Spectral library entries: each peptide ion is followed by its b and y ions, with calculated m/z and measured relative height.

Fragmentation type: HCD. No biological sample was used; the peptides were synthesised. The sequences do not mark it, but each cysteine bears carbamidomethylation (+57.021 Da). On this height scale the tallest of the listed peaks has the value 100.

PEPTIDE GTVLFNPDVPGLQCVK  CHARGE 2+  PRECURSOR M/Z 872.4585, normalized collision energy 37
(147.113 9) "y1"
(159.076 5) "b2"
(246.181 4) "y2"
(258.145 28) "b3"
(371.229 8) "b4"
(406.212 23) "y3"
(534.270 14) "y4"
(647.354 6) "y5"
(704.376 8) "y6"
(801.429 100) "y7"
(900.497 20) "y8"
(1015.524 3) "y9"
(1112.577 24) "y10"
(1226.620 4) "y11"

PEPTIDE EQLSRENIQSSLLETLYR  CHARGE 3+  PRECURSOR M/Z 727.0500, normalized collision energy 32
(175.119 24) "y1"
(258.108 24) "b2"
(338.182 15) "y2"
(371.193 3) "b3"
(429.209 3) "b7++"
(451.266 14) "y3"
(485.751 3) "b8++"
(549.781 5) "b9++"
(552.314 45) "y4"
(681.357 82) "y5"
(794.441 100) "y6"
(857.411 22) "b7"
(904.979 18) "y15++"
(907.525 29) "y7"
(921.484 5) "b16++"
(961.521 47) "y16++"
(970.495 30) "b8"
(994.557 39) "y8"
(1081.589 72) "y9"
(1098.554 6) "b9"
(1209.647 15) "y10"

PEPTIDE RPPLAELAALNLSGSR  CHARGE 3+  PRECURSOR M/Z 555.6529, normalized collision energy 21
(175.119 2) "y1"
(260.148 1) "y5++"
(262.151 3) "y2"
(317.169 6) "y6++"
(319.172 26) "y3"
(332.692 5) "b6++"
(373.711 14) "y7++"
(389.235 25) "b7++"
(406.204 61) "y4"
(409.230 8) "y8++"
(424.753 76) "b8++"
(444.749 6) "y9++"
(460.272 100) "b9++"
(464.298 1) "b4"
(501.291 4) "y10++"
(516.814 45) "b10++"
(519.289 29) "y5"
(535.335 2) "b5"
(573.835 39) "b11++"
(630.377 41) "b12++"
(633.331 77) "y6"
(664.378 18) "b6"
(673.893 15) "b13++"
(746.416 28) "y7"
(777.462 15) "b7"
(817.453 22) "y8"
(848.499 18) "b8"
(888.490 9) "y9"
(919.536 40) "b9"
(1032.620 7) "b10"
(1146.663 4) "b11"

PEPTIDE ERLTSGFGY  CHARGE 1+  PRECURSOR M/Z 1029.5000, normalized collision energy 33
(239.103 20) "y2"
(286.151 50) "b2"
(386.171 13) "y3"
(399.235 18) "b3"
(500.283 12) "b4"
(631.272 15) "y6"
(744.356 11) "y7"
(791.405 14) "b7"
(848.426 47) "b8"
(900.457 100) "y8"

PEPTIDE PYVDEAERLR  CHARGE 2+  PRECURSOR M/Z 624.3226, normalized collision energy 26
(175.119 43) "y1"
(261.123 29) "b2"
(360.192 11) "b3"
(387.217 100) "y6++"
(444.304 26) "y3"
(475.219 31) "b4"
(494.265 24) "y8++"
(575.796 26) "y9++"
(644.384 9) "y5"
(773.426 45) "y6"
(804.341 10) "b7"
(888.453 11) "y7"
(1073.526 27) "b9"

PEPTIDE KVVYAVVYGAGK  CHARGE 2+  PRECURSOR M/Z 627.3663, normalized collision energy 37
(147.113 15) "y1"
(204.134 50) "y2"
(228.171 20) "b2"
(275.171 30) "y3"
(327.239 20) "b3"
(332.193 90) "y4"
(495.256 100) "y5"
(594.325 45) "y6"
(660.408 8) "b6"
(693.393 18) "y7"
(759.476 5) "b7"
(764.430 25) "y8"
(927.493 25) "y9"
(1026.562 20) "y10"
(1125.630 5) "y11"

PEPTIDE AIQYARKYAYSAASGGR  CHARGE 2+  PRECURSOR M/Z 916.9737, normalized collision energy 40
(175.119 59) "y1"
(185.128 53) "b2"
(232.140 7) "y2"
(289.162 15) "y3"
(313.187 100) "b3"
(376.194 16) "y4"
(447.231 17) "y5"
(476.250 19) "b4"
(497.777 2) "b8++"
(518.268 19) "y6"
(533.296 3) "b9++"
(547.287 10) "b5"
(565.783 2) "y11++"
(605.300 28) "y7"
(643.834 6) "y12++"
(679.352 8) "y13++"
(703.389 16) "b6"
(760.884 7) "y14++"
(768.363 31) "y8"
(824.913 8) "y15++"
(831.484 14) "b7"
(839.401 58) "y9"
(881.455 6) "y16++"
(994.547 7) "b8"
(1002.464 71) "y10"
(1065.584 7) "b9"
(1130.559 61) "y11"
(1228.647 5) "b10"
(1315.679 7) "b11"
(1386.716 4) "b12"
(1457.754 5) "b13"
(1658.828 3) "b16"

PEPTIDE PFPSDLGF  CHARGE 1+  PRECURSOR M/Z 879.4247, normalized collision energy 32
(166.086 3) "y1"
(223.108 7) "y2"
(245.128 29) "b2"
(336.192 4) "y3"
(342.181 3) "b3"
(429.213 3) "b4"
(451.219 3) "y4"
(544.240 14) "b5"
(635.304 100) "y6"
(657.324 11) "b6"
(714.346 3) "b7"
(782.372 16) "y7"

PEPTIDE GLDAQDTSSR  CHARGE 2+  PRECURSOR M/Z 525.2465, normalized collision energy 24
(171.113 48) "b2"
(175.119 3) "y1"
(262.151 6) "y2"
(286.140 52) "b3"
(347.162 12) "y6++"
(349.183 11) "y3"
(357.177 23) "b4"
(382.680 6) "y7++"
(440.194 18) "y8++"
(450.231 20) "y4"
(485.235 10) "b5"
(496.736 5) "y9++"
(565.258 69) "y5"
(600.262 4) "b6"
(693.316 69) "y6"
(701.310 3) "b7"
(764.353 43) "y7"
(879.380 100) "y8"

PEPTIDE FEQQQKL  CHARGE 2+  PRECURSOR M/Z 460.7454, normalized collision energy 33
(132.102 26) "y1"
(260.197 81) "y2"
(277.118 100) "b2"
(388.255 32) "y3"
(405.177 24) "b3"
(516.314 24) "y4"
(533.235 16) "b4"
(644.373 58) "y5"
(773.415 78) "y6"

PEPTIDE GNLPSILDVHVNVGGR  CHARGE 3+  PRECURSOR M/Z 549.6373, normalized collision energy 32
(172.072 85) "b2"
(175.119 2) "y1"
(232.140 1) "y2"
(285.156 13) "b3"
(289.162 9) "y3"
(369.704 16) "y7++"
(382.208 2) "b4"
(388.230 5) "y4"
(419.238 27) "y8++"
(476.752 12) "y9++"
(502.273 25) "y5"
(533.294 33) "y10++"
(589.836 24) "y11++"
(601.342 29) "y6"
(633.352 48) "y12++"
(681.878 100) "y13++"
(738.401 43) "y7"
(837.469 18) "y8"
(952.496 26) "y9"
(1065.580 17) "y10"
(1178.664 2) "y11"
(1265.696 3) "y12"

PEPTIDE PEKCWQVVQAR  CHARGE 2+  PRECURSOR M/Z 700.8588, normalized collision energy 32
(175.119 15) "y1"
(227.103 37) "b2"
(246.156 10) "y2"
(355.198 20) "b3"
(374.215 20) "y3"
(473.283 32) "y4"
(515.228 22) "b4"
(523.764 3) "y8++"
(572.352 37) "y5"
(587.811 61) "y9++"
(652.332 14) "y10++"
(700.410 62) "y6"
(829.366 6) "b6"
(886.489 84) "y7"
(928.435 6) "b7"
(1027.503 3) "b8"
(1046.520 100) "y8"
(1155.562 1) "b9"
(1174.615 25) "y9"
(1303.658 10) "y10"

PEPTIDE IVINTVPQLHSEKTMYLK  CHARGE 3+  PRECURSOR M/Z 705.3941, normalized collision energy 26
(147.113 3) "y1"
(213.160 57) "b2"
(260.197 1) "y2"
(326.244 7) "b3"
(440.287 2) "b4"
(541.334 3) "b5"
(554.301 1) "y4"
(737.890 82) "y12++"
(787.424 20) "y13++"
(837.948 27) "y14++"
(894.969 56) "y15++"
(951.511 100) "y16++"
(999.518 2) "y8"
(1001.046 7) "y17++"
(1136.577 4) "y9"
(1474.772 7) "y12"

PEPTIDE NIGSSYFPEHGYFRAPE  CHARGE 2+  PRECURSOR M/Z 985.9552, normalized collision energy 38
(148.060 5) "y1"
(228.134 48) "b2"
(245.113 29) "y2"
(285.156 12) "b3"
(316.150 4) "y3"
(372.188 4) "b4"
(472.251 9) "y4"
(488.735 18) "y8++"
(553.257 2) "y9++"
(601.783 10) "y10++"
(619.320 14) "y5"
(622.283 3) "b6"
(675.317 3) "y11++"
(782.383 10) "y6"
(839.405 49) "y7"
(976.464 46) "y8"
(1105.506 15) "y9"
(1202.559 100) "y10"
(1349.627 21) "y11"
(1512.691 7) "y12"
(1599.723 5) "y13"
(1686.755 3) "y14"
(1743.776 9) "y15"